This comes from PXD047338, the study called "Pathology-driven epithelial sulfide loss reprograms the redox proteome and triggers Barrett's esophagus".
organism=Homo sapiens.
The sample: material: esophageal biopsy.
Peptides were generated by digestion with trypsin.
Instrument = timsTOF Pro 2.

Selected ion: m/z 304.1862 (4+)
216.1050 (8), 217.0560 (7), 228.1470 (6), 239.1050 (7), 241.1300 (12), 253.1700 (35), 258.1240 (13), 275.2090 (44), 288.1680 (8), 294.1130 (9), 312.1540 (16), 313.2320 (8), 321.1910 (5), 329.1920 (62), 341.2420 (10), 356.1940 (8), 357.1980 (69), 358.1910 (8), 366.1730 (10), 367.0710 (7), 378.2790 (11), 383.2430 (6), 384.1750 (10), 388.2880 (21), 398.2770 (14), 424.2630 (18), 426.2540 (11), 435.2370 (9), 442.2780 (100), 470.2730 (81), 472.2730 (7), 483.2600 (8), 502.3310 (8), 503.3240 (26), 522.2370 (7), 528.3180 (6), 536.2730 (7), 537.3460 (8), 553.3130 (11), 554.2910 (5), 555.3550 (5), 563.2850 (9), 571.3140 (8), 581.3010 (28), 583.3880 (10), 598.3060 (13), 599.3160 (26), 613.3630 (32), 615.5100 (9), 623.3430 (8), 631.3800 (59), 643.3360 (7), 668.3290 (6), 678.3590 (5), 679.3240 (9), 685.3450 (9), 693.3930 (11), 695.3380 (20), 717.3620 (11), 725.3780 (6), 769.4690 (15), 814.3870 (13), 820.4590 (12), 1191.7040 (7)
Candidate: LRAEIENIKK
Confidence in the match: almost certain
Modified residues: none; Chemical formula: C53H96N16O16; Mass error: -2.7 ppm; Explained intensity: 36%; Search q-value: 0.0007; Protein: Keratin, type II cytoskeletal 4 (KRT4, P19013); Species: Homo sapiens; Residues whose order the peaks leave open: L1-E4
Labelled peaks: 253.1700 -> b2-NH3, 275.2090 -> y2, 313.2320 -> a3, 388.2880 -> y3, 442.2780 -> a4, 470.2730 -> b4, 502.3310 -> y4, 613.3630 -> y5-H2O, 631.3800 -> y5